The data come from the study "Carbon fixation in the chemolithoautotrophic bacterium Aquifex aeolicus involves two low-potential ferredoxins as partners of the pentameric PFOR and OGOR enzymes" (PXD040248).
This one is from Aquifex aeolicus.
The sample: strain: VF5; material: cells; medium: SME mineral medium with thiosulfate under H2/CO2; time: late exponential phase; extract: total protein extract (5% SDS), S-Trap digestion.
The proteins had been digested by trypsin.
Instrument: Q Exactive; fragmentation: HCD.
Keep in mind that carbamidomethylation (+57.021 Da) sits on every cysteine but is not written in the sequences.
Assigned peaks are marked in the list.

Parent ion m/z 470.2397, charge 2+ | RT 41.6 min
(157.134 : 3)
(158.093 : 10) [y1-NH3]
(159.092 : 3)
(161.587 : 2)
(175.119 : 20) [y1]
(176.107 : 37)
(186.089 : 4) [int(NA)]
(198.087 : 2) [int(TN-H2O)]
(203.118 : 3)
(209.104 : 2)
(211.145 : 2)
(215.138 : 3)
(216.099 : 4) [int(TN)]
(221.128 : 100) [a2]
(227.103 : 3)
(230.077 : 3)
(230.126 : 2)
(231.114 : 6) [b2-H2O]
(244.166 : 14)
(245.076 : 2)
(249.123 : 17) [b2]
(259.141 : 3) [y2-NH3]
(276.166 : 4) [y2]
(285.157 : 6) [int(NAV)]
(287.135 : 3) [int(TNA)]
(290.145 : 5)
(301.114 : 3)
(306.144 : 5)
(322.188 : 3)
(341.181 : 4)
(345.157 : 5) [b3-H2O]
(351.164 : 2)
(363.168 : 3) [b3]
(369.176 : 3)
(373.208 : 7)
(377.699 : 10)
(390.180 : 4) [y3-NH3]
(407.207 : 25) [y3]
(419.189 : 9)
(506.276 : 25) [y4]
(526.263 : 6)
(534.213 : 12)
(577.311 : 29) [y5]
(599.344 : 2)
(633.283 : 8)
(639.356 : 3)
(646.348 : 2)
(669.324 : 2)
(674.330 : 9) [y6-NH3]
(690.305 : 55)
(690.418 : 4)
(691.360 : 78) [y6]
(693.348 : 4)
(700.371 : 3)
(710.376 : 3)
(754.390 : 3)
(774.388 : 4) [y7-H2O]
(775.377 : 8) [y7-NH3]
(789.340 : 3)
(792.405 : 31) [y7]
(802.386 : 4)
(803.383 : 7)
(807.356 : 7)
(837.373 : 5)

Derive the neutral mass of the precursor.
Applying (m/z − 1.00728) × 2 yields 938.465 Da.

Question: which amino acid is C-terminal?
R = arginine.

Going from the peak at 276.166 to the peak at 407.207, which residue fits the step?
The spacing of 131.041 matches methionine (M), whose residue mass is 131.040.

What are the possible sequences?
#1 FTNAVMTR 99%